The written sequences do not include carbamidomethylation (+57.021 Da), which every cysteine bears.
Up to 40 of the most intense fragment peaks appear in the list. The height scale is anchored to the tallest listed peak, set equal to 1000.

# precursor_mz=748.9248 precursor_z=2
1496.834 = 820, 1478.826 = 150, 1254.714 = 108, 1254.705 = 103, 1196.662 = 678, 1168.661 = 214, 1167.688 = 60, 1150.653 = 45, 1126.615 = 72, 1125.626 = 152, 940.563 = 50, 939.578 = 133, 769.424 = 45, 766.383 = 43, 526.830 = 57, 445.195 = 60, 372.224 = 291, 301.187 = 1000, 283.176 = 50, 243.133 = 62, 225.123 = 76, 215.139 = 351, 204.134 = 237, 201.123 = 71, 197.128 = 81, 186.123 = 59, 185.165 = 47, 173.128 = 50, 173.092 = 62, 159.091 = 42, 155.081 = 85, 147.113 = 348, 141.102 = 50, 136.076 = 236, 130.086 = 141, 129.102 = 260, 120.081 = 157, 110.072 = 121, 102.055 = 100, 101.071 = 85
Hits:
  ELSDIAQRIVAPGK [0.99]
Precursor error: -0.5 ppm | Matched intensity: 82% | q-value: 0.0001 | Neutral mass: 1495.835 Da
Peak labels: y1 147.113, y2 204.134, y3 301.187, y4 372.224, y9 939.578, y10++ 526.830, y11 1167.688, y12 1254.714, b2 243.133, b4 445.195, b10 1125.626, b11 1196.662, y1-H2O 129.102, y1-NH3 130.086, y2-H2O 186.123, y3-H2O 283.176, y11-NH3 1150.653, b2-H2O 225.123, a1 102.055, a2 215.139, a11 1168.661, p 1496.834, PG internal 155.081, LS-CO internal 173.128, LS internal 201.123, immonium Q 101.071

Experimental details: Species: Danio rerio. Experimental condition: material: larval heads. Proteolysis was carried out with trypsin. Acquisition instrument: Q Exactive. These are deconvoluted peaks, so an ion of higher charge, the precursor included, can appear at its 1+ m/z.